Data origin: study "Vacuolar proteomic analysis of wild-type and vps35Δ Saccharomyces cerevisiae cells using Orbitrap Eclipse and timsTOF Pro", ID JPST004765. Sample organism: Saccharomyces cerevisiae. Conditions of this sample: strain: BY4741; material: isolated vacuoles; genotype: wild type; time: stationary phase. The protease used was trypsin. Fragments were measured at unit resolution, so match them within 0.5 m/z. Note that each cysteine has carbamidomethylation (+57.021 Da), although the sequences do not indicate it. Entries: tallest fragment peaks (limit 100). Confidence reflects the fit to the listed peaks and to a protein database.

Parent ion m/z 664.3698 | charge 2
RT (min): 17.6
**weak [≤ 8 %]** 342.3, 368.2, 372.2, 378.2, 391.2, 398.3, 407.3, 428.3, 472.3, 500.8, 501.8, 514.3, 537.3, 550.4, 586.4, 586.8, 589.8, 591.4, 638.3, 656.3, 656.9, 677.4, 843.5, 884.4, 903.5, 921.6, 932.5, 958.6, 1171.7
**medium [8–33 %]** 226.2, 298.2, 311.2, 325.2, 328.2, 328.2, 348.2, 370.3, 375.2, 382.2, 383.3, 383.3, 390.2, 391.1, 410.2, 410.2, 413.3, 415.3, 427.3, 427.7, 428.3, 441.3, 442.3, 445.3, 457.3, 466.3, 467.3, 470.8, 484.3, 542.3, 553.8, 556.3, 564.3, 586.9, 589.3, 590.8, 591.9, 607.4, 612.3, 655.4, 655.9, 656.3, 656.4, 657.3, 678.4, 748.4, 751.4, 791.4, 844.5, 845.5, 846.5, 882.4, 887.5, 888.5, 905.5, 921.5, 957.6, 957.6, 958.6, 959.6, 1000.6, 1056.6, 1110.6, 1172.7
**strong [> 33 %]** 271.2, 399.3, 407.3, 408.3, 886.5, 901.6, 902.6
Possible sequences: {"GVGNVGPNLLPYK": "medium"}
Fragment ions:
  407.3 y3+
  844.5 y7+
  901.6 y8+
  1000.6 y9+
  500.8 y9++
  1171.7 y11+
  586.4 y11++
  328.2 b4+
  427.3 b5+
  484.3 b6+
  921.5 b10+
  390.2 y3-NH3+
  884.4 y8-NH3+
  311.2 b4-NH3+
  410.2 b5-NH3+
  466.3 b6-H2O+
  564.3 b7-NH3+
  677.4 b8-H2O+
  678.4 b8-NH3+
  791.4 b9-NH3+
  399.3 a5+
  655.4 precursor-H2O++
  656.3 precursor-NH3++
  408.3 y3+ iso1
  845.5 y7+ iso1
  902.6 y8+ iso1